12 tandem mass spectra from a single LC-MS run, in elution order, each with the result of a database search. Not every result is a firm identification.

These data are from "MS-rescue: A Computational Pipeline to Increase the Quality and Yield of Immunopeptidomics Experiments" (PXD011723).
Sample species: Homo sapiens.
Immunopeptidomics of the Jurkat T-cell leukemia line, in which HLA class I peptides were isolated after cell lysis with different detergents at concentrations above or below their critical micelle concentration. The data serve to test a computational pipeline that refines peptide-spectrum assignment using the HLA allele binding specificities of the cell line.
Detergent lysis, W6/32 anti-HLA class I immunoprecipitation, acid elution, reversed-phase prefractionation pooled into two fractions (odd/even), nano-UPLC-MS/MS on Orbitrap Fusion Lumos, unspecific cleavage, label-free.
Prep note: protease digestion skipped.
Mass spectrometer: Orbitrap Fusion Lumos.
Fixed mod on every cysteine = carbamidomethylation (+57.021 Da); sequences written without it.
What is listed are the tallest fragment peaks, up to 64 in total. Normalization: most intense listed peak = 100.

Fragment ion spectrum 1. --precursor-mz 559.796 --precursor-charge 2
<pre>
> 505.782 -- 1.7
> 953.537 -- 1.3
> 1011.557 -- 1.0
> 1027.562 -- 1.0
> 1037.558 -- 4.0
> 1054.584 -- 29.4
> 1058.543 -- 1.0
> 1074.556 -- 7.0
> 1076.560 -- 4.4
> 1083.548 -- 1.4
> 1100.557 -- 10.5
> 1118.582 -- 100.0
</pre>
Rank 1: RTRRPGTQM(ox)
Chance of being right: 60%
Alternative assignments: something unlisted (40%)
Fragment annotation:
* 953.537 = b_8
* 1118.582 = precursor

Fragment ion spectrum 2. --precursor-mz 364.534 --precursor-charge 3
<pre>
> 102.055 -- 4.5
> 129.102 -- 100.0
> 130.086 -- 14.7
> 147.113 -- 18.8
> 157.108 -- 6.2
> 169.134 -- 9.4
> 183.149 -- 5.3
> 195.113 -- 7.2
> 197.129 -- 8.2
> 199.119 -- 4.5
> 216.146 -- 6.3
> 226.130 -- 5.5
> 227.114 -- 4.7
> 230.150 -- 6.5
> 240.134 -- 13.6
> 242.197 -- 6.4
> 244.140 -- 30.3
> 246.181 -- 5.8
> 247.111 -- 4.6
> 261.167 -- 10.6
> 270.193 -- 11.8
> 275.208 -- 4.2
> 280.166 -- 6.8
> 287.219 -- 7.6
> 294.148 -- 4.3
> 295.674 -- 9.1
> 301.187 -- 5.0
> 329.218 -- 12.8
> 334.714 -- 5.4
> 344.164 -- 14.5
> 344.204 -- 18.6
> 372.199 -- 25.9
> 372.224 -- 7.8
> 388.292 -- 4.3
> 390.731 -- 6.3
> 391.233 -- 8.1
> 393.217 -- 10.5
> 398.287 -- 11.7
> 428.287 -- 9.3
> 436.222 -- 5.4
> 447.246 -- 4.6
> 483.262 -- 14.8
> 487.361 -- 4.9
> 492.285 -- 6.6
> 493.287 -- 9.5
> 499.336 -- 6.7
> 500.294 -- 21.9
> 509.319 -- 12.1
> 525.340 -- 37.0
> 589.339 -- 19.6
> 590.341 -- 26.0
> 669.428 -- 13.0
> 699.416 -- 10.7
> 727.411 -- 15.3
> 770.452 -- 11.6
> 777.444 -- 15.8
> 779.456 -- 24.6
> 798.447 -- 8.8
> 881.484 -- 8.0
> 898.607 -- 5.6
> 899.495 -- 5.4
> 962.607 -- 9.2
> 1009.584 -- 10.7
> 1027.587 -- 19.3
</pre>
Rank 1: RLKEEAAM(ox)K
Chance of being right: 90%
Alternative assignments: n/a
Share of listed intensity explained: 34%; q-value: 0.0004; Protein: Protein FAM162A (FAM162A, Q96A26)
Fragment annotation:
* 147.113 = y_1
* 294.148 = y_2
* 436.222 = y_4
* 270.193 = b_2
* 398.287 = b_3
* 727.411 = b_6
* 798.447 = b_7
* 129.102 = y_1-H2O
* 130.086 = y_1-NH3
* 230.150 = y_2-CH4SO
* 301.187 = y_3-CH4SO
* 372.224 = y_4-CH4SO
* 509.319 = b_4-H2O
* 881.484 = b_8-CH4SO
* 242.197 = a_2
* 699.416 = a_6
* 770.452 = a_7
* 102.055 = imm(E)
Probable co-eluting peptide: RSQKPVM(ox)VK (3+), giving b_2 244.140, y_2 246.181, b_3 372.199, y_3 393.217, y_4 492.285, b_4 500.294, y_5 589.339

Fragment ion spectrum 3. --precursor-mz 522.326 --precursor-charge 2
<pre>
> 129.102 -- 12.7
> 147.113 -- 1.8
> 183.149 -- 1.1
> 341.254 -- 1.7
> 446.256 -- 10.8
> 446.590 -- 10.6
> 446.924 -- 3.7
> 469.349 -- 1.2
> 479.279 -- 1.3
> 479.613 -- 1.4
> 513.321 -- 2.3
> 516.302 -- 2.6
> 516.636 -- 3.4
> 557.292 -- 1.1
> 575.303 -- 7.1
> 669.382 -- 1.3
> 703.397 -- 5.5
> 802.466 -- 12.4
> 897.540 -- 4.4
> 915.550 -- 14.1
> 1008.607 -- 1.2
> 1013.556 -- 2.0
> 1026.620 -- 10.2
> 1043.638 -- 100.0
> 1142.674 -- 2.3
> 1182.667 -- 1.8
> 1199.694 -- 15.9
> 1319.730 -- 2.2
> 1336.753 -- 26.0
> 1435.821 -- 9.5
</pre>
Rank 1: KLVKPTTEK
Chance of being right: 99%
Alternative assignments: n/a
Share of listed intensity explained: 60%; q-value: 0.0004; Protein: Ubiquitin-like modifier-activating enzyme 6 (UBA6, A0AVT1)
Fragment annotation:
* 147.113 = y_1
* 575.303 = y_5
* 703.397 = y_6
* 802.466 = y_7
* 915.550 = y_8
* 341.254 = b_3
* 469.349 = b_4
* 897.540 = b_8
* 129.102 = y_1-H2O
* 557.292 = y_5-H2O
* 513.321 = precursor-H2O(2+)
* 1043.638 = precursor

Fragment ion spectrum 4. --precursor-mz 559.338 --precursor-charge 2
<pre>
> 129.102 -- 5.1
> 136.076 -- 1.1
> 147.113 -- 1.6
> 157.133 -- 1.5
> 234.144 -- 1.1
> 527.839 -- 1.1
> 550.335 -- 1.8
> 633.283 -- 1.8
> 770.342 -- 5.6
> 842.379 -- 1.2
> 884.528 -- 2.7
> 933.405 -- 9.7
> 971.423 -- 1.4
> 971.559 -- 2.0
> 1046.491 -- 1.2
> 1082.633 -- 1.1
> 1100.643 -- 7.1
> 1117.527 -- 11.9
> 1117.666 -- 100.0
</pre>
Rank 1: KVRVSSLNSK
Chance of being right: 60%
Alternative assignments: something unlisted (40%)
Fragment annotation:
* 147.113 = y_1
* 234.144 = y_2
* 884.528 = b_8
* 971.559 = b_9
* 129.102 = y_1-H2O
* 550.335 = precursor-H2O(2+)
* 1117.666 = precursor

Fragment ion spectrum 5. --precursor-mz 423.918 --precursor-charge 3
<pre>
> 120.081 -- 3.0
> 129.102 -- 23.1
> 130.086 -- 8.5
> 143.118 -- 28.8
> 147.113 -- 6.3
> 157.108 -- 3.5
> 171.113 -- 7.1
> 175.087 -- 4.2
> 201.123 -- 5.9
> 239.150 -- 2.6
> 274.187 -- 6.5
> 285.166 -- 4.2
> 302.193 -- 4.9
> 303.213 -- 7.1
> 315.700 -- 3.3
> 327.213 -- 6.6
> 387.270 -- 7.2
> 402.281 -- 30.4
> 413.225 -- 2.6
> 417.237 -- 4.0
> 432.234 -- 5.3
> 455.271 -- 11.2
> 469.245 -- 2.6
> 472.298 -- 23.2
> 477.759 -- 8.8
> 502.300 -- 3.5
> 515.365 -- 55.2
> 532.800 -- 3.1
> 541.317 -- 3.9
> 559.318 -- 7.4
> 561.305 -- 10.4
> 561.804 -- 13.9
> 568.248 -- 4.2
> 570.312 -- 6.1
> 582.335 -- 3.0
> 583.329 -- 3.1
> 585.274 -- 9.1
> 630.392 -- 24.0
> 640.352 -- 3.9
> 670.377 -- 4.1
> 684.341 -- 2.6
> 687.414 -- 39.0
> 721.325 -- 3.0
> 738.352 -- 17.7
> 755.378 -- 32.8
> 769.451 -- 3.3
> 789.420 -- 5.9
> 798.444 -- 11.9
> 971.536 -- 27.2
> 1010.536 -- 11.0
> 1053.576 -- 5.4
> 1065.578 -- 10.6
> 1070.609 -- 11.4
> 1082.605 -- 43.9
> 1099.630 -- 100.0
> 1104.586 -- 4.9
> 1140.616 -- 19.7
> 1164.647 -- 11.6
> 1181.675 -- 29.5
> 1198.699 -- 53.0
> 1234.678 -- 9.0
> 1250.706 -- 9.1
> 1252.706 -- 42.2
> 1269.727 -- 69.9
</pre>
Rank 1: AVRQQGDLVRK
Chance of being right: 99%
Alternative assignments: n/a
Share of listed intensity explained: 66%; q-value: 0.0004; Protein: Glycine--tRNA ligase (GARS1, P41250)
Fragment annotation:
* 147.113 = y_1
* 303.213 = y_2
* 402.281 = y_3
* 515.365 = y_4
* 630.392 = y_5
* 315.700 = y_5(2+)
* 687.414 = y_6
* 1099.630 = y_9
* 1198.699 = y_10
* 171.113 = b_2
* 327.213 = b_3
* 455.271 = b_4
* 583.329 = b_5
* 640.352 = b_6
* 755.378 = b_7
* 129.102 = y_1-H2O
* 130.086 = y_1-NH3
* 798.444 = y_7-NH3
* 1082.605 = y_9-NH3
* 541.317 = y_9-H2O(2+)
* 1181.675 = y_10-NH3
* 738.352 = b_7-NH3
* 143.118 = a_2
* 1269.727 = precursor
* 285.166 = internal RQ
* 413.225 = internal RQQ

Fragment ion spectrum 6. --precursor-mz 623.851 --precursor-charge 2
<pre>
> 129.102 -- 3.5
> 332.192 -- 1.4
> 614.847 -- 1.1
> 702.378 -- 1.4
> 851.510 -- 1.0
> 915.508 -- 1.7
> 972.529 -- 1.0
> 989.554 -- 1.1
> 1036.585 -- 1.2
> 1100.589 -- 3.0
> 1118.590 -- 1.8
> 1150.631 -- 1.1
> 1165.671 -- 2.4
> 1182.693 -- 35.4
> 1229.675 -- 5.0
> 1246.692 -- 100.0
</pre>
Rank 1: RM(ox)KLPSSVGQK
Chance of being right: 90%
Alternative assignments: n/a
Share of listed intensity explained: 71%; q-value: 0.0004; Protein: DNA methyltransferase 1-associated protein 1 (DMAP1, Q9NPF5)
Fragment annotation:
* 332.192 = y_3
* 702.378 = y_7
* 915.508 = b_8
* 972.529 = b_9
* 1100.589 = b_10
* 129.102 = y_1-H2O
* 851.510 = b_8-CH4SO
* 1036.585 = b_10-CH4SO
* 614.847 = precursor-H2O(2+)
* 1246.692 = precursor

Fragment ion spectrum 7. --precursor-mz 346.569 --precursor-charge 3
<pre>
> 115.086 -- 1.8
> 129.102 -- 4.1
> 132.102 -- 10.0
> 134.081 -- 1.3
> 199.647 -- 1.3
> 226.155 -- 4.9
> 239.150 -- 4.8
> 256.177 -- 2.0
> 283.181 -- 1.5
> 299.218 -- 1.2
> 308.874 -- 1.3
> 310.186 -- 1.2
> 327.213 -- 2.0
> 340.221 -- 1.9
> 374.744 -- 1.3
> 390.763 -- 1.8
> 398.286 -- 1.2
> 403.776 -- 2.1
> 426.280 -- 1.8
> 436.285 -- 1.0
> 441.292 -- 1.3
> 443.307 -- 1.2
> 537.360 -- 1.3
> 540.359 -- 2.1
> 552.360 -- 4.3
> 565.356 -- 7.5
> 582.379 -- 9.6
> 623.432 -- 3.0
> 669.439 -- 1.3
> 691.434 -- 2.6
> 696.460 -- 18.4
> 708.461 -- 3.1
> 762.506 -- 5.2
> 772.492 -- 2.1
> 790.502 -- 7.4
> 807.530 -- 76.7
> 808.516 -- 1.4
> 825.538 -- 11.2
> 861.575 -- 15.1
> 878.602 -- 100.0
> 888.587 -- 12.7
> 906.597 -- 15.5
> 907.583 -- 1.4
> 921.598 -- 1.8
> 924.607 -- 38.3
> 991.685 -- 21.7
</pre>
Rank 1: VRAVRPKVL
Chance of being right: 99%
Alternative assignments: n/a
Share of listed intensity explained: 62%; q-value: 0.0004; Protein: Large ribosomal subunit protein eL34 (RPL34, P49207)
Fragment annotation:
* 132.102 = y_1
* 256.177 = b_2
* 327.213 = b_3
* 426.280 = b_4
* 582.379 = b_5
* 340.221 = b_6(2+)
* 807.530 = b_7
* 906.597 = b_8
* 921.598 = y_8-NH3
* 239.150 = b_2-NH3
* 310.186 = b_3-NH3
* 565.356 = b_5-NH3
* 283.181 = b_5-NH3(2+)
* 790.502 = b_7-NH3
* 888.587 = b_8-H2O
* 299.218 = a_3
* 398.286 = a_4
* 878.602 = a_8

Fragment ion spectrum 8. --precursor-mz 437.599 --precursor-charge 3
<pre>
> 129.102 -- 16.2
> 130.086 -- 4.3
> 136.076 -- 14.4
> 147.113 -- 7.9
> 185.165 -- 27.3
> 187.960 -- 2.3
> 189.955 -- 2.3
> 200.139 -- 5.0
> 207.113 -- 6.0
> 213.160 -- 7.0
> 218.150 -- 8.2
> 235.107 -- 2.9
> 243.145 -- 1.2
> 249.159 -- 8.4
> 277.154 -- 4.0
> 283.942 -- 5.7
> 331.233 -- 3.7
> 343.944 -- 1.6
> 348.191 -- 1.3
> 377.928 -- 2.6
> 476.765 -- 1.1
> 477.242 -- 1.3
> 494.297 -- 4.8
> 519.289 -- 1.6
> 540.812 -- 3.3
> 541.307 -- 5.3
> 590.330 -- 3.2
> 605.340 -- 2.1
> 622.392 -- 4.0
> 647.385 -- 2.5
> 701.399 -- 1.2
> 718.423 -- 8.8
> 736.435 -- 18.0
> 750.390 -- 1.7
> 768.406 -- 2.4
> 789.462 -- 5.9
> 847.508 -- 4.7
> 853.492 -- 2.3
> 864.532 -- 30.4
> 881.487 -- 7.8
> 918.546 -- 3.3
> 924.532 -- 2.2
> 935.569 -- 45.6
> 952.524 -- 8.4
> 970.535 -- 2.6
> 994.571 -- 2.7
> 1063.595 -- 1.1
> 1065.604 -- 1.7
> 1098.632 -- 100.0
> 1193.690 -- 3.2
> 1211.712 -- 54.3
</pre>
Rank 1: VLYAKNKYLAK
Chance of being right: 99%
Alternative assignments: n/a
Share of listed intensity explained: 83%; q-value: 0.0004; Protein: Protein arginine N-methyltransferase 3 (PRMT3, O60678)
Fragment annotation:
* 147.113 = y_1
* 218.150 = y_2
* 331.233 = y_3
* 494.297 = y_4
* 622.392 = y_5
* 736.435 = y_6
* 864.532 = y_7
* 935.569 = y_8
* 1098.632 = y_9
* 1211.712 = y_10
* 213.160 = b_2
* 129.102 = y_1-H2O
* 130.086 = y_1-NH3
* 200.139 = y_2-H2O
* 847.508 = y_7-NH3
* 918.546 = y_8-NH3
* 541.307 = y_9-NH3(2+)
* 185.165 = a_2
* 207.113 = internal YA-CO
* 235.107 = internal YA
* 243.145 = internal KN
* 249.159 = internal LY-CO
* 277.154 = internal LY
* 348.191 = internal LYA
* 477.242 = internal YAKN
* 519.289 = internal NKYL
* 136.076 = imm(Y)

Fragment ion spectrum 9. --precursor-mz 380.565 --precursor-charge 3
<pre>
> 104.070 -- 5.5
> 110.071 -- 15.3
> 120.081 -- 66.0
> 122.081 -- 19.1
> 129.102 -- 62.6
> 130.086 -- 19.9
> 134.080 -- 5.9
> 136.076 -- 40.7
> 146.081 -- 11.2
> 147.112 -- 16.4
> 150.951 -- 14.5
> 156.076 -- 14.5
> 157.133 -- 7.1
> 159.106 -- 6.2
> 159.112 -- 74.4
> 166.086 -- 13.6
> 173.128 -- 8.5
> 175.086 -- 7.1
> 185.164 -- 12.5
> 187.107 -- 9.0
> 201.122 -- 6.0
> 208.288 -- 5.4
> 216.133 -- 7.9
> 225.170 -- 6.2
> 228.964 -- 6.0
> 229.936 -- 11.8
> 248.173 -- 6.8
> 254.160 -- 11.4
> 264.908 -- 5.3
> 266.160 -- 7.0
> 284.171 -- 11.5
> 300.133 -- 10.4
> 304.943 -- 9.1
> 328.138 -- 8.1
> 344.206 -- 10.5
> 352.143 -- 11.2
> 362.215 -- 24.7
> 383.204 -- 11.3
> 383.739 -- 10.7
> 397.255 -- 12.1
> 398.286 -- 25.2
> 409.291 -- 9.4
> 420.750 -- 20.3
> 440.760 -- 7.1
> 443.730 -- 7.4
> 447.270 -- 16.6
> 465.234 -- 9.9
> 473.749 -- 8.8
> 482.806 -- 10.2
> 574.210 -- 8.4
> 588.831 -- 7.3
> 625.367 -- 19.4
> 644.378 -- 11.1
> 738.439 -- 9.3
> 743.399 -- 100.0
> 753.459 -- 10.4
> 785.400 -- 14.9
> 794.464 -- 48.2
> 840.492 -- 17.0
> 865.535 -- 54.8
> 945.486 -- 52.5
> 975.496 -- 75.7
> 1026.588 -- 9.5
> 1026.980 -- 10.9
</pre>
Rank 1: SVISKIDLHK
Chance of being right: 99%
Alternative assignments: n/a
Share of listed intensity explained: 25%; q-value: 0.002; Protein: ATPase family AAA domain-containing protein 2 (ATAD2, Q6PL18)
Fragment annotation:
* 147.112 = y_1
* 284.171 = y_2
* 397.255 = y_3
* 625.367 = y_5
* 753.459 = y_6
* 840.492 = y_7
* 420.750 = y_7(2+)
* 187.107 = b_2
* 129.102 = y_1-H2O
* 130.086 = y_1-NH3
* 266.160 = y_2-H2O
* 159.112 = a_2
* 110.071 = imm(H)

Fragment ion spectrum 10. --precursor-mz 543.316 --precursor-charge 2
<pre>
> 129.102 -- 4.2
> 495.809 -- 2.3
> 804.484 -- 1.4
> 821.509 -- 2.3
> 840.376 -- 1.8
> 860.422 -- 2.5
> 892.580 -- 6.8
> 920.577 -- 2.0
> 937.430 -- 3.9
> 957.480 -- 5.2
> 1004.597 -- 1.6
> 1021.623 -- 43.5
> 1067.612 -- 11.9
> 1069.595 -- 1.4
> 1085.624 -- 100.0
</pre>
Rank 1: RPRLALNVM(ox)
Chance of being right: 90%
Alternative assignments: n/a
Share of listed intensity explained: 59%; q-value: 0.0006; Protein: Lipid scramblase CLPTM1L (CLPTM1L, Q96KA5)
Fragment annotation:
* 821.509 = b_7
* 920.577 = b_8
* 804.484 = b_7-NH3
* 892.580 = a_8
* 1085.624 = precursor

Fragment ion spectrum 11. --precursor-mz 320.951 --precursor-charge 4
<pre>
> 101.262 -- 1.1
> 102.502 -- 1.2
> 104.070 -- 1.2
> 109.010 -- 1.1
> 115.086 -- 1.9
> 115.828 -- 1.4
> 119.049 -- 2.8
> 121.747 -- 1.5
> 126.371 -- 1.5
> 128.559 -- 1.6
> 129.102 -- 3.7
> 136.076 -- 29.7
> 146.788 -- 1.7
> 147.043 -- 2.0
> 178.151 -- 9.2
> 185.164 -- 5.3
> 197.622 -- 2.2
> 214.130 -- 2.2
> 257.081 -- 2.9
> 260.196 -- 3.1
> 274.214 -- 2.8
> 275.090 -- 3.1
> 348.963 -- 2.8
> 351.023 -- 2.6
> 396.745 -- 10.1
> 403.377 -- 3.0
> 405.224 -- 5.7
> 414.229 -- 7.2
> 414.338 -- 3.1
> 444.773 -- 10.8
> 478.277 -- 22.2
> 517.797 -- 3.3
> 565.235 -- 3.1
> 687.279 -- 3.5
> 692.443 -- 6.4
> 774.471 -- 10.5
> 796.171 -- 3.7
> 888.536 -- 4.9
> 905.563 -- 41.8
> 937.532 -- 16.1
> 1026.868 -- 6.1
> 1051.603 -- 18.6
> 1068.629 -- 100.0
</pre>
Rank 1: VIYGRYLRKL
Chance of being right: 90%
Alternative assignments: n/a
Share of listed intensity explained: 60%; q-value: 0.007; Protein: ATP-binding cassette sub-family B member 10, mitochondrial (ABCB10, Q9NRK6)
Fragment annotation:
* 260.196 = y_2
* 692.443 = y_5
* 905.563 = y_7
* 1068.629 = y_8
* 888.536 = y_7-NH3
* 444.773 = y_7-NH3(2+)
* 1051.603 = y_8-NH3
* 185.164 = a_2
* 214.130 = internal GR
* 136.076 = imm(Y)

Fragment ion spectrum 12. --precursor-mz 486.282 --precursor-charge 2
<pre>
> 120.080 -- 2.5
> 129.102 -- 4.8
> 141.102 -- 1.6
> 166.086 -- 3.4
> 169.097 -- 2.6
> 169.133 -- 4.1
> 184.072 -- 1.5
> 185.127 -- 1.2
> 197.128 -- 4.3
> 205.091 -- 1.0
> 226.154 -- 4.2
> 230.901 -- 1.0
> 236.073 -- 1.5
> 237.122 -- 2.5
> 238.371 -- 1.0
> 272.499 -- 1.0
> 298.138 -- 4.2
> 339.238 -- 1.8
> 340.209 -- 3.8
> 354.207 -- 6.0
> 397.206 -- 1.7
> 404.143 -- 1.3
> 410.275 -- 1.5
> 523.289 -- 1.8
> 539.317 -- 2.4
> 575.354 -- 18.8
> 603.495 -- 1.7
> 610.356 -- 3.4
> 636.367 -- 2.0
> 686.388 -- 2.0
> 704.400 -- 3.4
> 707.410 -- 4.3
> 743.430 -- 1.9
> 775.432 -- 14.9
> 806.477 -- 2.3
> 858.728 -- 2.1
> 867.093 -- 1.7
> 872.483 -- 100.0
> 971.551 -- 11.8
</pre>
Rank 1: VPAEPKLAF
Chance of being right: 99%
Alternative assignments: n/a
Share of listed intensity explained: 83%; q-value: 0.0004; Protein: Large ribosomal subunit protein uL30 (RPL7, P18124)
Fragment annotation:
* 166.086 = y_1
* 237.122 = y_2
* 575.354 = y_5
* 704.400 = y_6
* 775.432 = y_7
* 872.483 = y_8
* 197.128 = b_2
* 397.206 = b_4
* 806.477 = b_8
* 686.388 = y_6-H2O
* 169.133 = a_2
* 971.551 = precursor
* 141.102 = internal PA-CO
* 169.097 = internal PA
* 185.127 = internal LA
* 226.154 = internal PK
* 298.138 = internal PAE
* 339.238 = internal PKL
* 410.275 = internal PKLA
* 523.289 = internal PAEPK
* 636.367 = internal PAEPKL
* 120.080 = imm(F)